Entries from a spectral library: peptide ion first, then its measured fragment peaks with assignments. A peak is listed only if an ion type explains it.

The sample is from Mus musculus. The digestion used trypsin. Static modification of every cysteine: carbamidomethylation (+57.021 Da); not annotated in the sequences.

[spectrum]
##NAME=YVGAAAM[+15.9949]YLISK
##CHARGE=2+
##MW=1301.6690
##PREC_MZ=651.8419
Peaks
104.053   376 imm(M)
129.102   1587 y1-H2O
130.087   477 y1-NH3
136.076   10000 imm(Y)
147.113   873 y1
214.118   403 internal-AAA
228.134   559 internal-VGA
234.145   685 y2
235.144   5312 a2
263.139   991 b2
320.160   763 b3
623.380   310 y5
770.404   394 y6
841.449   556 y7
976.547   1390 y10-CH4SO
1040.543   1755 y10
Posterior probability: 99%

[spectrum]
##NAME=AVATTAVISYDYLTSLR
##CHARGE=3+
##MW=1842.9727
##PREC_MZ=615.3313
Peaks
136.076   10000 imm(Y)
143.118   5889 a2
171.112   3093 b2
173.092   939 internal-AT
173.128   668 internal-IS-CO
175.119   2737 y1
201.122   991 internal-IS
223.107   1556 internal-SY-CO
242.150   1075 b3
251.102   1221 internal-SY
254.148   636 internal-VAT-H2O
256.128   1591 internal-ATT-H2O
272.159   730 internal-VAT
274.139   665 internal-ATT
279.097   1230 internal-YD
288.203   861 y2
345.176   986 internal-ATTA
366.129   958 internal-SYD
375.233   2300 y3
426.233   1348 b5-H2O
444.245   1137 b5
476.283   6558 y4
497.272   1032 b6-H2O
515.282   1611 b6
589.365   4319 y5
596.335   637 b7-H2O
752.427   4331 y6
867.458   4219 y7
1030.522   2257 y8
1117.552   3672 y9
1230.644   2001 y10
Posterior probability: 99%